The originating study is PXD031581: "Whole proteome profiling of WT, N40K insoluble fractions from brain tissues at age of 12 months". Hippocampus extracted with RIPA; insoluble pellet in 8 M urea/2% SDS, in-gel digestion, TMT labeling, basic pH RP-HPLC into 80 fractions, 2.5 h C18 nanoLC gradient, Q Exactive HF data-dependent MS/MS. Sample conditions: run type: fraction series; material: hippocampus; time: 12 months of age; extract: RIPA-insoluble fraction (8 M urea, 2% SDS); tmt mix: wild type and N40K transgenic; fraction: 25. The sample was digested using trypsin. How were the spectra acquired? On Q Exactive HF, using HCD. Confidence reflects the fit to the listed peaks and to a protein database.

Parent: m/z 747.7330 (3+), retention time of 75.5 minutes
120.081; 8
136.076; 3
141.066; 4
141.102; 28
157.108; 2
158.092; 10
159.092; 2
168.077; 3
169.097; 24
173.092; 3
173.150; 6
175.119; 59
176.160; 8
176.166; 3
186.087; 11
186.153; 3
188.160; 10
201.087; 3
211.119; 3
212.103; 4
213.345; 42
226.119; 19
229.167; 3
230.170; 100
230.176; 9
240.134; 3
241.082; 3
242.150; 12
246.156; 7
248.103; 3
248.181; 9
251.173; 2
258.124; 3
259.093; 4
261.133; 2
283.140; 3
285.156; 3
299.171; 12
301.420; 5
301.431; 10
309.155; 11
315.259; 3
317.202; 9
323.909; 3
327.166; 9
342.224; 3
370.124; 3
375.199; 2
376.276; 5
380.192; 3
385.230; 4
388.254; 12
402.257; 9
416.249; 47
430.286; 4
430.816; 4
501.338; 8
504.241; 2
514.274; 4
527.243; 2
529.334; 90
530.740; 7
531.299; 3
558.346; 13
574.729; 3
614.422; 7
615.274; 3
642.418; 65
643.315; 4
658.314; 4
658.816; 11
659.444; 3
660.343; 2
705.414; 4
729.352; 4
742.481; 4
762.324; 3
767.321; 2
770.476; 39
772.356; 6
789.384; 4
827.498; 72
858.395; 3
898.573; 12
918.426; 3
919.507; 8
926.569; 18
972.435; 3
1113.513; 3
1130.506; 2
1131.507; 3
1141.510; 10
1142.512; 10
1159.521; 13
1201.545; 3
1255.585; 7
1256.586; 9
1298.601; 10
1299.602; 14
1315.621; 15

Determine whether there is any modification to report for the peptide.
Yes. Reportable: a TMT 6/10/11-plex tag on the N-terminus.

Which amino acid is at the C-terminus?
Arginine, R.

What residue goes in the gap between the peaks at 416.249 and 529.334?
The spacing of 113.085 matches leucine or isoleucine (L/I), whose residue mass is 113.084.

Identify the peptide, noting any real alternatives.
[TMT6plex]-WLLQGVPAGTAEEEEARR
Est. probability: 99%
Close rivals: none

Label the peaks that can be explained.
ion	m/z
internal PA-CO	141.102
y_1-H2O	157.108
y_1-NH3	158.092
Imm-W	159.092
internal PA	169.097
internal TA	173.092
y_1	175.119
internal QG	186.087
internal AE	201.087
internal PAG	226.119
whole tag	230.170
internal EE-H2O	241.082
internal LQ	242.150
internal EE	259.093
internal QGV	285.156
internal LQG	299.171
internal PAGT	327.166
y_3-NH3	385.230
a_1	388.254
y_3	402.257
b_1	416.249
a_2	501.338
y_4-NH3	514.274
internal PAGTAE	527.243
b_2	529.334
y_4	531.299
a_3	614.422
b_3	642.418
y_5-NH3	643.315
y_12^2	658.314
y_5	660.343
a_4	742.481
b_4	770.476
y_6-NH3	772.356
y_6	789.384
b_5	827.498
a_6	898.573
y_7	918.426
b_6	926.569
y_8-NH3	972.435
y_10-NH3	1130.506
y_10-NH3 M+1	1131.507
y_11-NH3	1201.545
y_12-NH3	1298.601
y_12-NH3 M+1	1299.602
y_12	1315.621

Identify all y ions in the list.
y1, y3, y4, y5, y6, y7 and y12.